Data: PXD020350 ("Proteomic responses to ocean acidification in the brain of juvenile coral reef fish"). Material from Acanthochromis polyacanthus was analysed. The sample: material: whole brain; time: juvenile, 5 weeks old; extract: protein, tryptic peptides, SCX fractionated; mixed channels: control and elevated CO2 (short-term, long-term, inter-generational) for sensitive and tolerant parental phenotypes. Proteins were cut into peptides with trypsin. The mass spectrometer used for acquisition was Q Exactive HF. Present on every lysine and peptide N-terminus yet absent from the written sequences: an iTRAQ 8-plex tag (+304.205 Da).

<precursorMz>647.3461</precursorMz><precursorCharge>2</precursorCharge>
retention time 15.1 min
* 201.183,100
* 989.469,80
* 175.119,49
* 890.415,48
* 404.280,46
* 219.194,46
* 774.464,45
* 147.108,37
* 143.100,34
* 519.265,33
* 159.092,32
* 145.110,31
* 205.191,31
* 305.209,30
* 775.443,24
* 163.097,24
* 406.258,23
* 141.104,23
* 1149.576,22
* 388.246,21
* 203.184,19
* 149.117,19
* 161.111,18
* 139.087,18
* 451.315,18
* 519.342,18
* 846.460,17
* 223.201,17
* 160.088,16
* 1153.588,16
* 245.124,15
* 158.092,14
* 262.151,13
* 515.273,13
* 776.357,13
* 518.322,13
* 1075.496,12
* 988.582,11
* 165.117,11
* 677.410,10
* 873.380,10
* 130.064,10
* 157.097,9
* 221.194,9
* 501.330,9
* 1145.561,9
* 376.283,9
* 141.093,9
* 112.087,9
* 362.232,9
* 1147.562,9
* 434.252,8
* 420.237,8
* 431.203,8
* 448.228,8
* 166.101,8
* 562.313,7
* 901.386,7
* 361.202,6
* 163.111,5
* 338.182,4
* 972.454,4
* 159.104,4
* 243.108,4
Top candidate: VNQEAWSR (high, 99%)
Molecular formula: C49[13C]7H88N17[15N]O17
Share of listed intensity explained: 29%
Bonds covered: 6 of 7
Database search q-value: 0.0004
Neutral mass: 1292.678 Da
Order taken from the database: Q3-E4
Assigned peaks:
| m/z | ion |
|---|---|
| 112.09 | R-NH3 immonium |
| 158.09 | y1-NH3 |
| 159.09 | W immonium |
| 175.12 | y1 |
| 245.12 | y2-NH3 |
| 262.15 | y2 |
| 305.21 | intact tag |
| 376.28 | a1 |
| 404.28 | b1 |
| 431.20 | y3-NH3 |
| 448.23 | y3 |
| 518.32 | b2 |
| 519.27 | y4 |
| 776.36 | y6 |
| 846.46 | b5 |
| 873.38 | y7-NH3 |
| 890.42 | y7 |